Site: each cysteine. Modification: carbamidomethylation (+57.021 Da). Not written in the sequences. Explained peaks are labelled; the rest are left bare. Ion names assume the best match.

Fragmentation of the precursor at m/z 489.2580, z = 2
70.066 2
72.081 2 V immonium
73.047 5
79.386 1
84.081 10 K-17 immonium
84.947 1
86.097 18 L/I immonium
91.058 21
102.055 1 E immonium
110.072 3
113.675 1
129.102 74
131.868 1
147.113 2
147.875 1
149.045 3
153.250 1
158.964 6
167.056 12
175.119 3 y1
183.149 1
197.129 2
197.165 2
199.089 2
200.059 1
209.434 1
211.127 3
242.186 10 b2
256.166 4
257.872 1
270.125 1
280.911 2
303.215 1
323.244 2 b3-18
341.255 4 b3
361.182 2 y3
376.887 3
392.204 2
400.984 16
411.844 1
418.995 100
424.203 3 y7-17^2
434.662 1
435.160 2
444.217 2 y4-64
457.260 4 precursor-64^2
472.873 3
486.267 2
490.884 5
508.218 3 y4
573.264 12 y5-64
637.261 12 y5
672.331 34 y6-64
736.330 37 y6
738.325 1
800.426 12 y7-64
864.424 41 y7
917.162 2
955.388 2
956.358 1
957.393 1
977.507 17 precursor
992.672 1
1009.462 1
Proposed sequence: IKVEM(ox)GER, high, 99%
Modifications: oxidation on M5 | Formula: C40H72N12O14S | Precursor mass error: +0.3 ppm | Explained intensity: 43% | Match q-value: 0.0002 | Organism: Candidatus Nitrosocaldus | Stretches of unproven order: G6-E7

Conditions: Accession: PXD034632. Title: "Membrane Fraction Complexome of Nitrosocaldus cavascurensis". The sample is from Candidatus Nitrosocaldus cavascurensis. For digestion, trypsin was used. Which instrument? Q Exactive HF. Note that fragments of known charge are reported as if singly charged.